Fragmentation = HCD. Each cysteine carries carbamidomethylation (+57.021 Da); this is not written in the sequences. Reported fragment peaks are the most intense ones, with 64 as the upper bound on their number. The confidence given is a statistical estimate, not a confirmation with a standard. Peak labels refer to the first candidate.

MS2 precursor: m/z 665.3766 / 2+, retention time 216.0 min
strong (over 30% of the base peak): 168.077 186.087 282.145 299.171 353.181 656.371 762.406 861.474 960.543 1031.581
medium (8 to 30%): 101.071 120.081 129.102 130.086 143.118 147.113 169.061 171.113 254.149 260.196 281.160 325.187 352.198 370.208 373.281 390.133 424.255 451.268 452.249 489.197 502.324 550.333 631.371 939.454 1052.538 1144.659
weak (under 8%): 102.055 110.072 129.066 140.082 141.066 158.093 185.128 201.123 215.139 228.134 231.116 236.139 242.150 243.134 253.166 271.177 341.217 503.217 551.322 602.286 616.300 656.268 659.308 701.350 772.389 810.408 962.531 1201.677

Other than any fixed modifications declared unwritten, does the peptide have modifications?
None.

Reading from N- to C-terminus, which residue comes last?
Lysine [K].

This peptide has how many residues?
Number of residues: 12.

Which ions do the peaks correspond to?
147.113  y1
260.196  y2
373.281  y3
502.324  y4
631.371  y5
762.406  y6
861.474  y7
960.543  y8
1031.581  y9
1144.659  y10
1201.677  y11
186.087  b2
299.171  b3
370.208  b4
129.102  y1-H2O
130.086  y1-NH3
168.077  b2-H2O
169.061  b2-NH3
281.160  b3-H2O
282.145  b3-NH3
352.198  b4-H2O
353.181  b4-NH3
451.268  b5-H2O
452.249  b5-NH3
550.333  b6-H2O
551.322  b6-NH3
939.454  b9-H2O
1052.538  b10-H2O
101.071  a1
158.093  a2
271.177  a3
656.371  precursor-H2O^2+
143.118  int. GI-CO
171.113  int. GI
185.128  int. IA
215.139  int. EL-CO
231.116  int. VM
242.150  int. GIA
243.134  int. EL
341.217  int. GIAV
390.133  int. MEE
503.217  int. MEEL
102.055  imm E

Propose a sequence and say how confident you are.
QGIAVVMEELLK - near certain

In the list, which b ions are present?
b2, b3 and b4.

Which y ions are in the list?
y1, y2, y3, y4, y5, y6, y7, y8, y9, y10 and y11.

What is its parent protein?
Cytoplasmic FMR1-interacting protein 1 (CYFIP1, Q7L576), residues 924 to 935; it is shared, with other genes numbering 1.

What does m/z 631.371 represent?
The ion at m/z 631.371 is y5, corresponding to the last 5 residues (EELLK), charge 1+.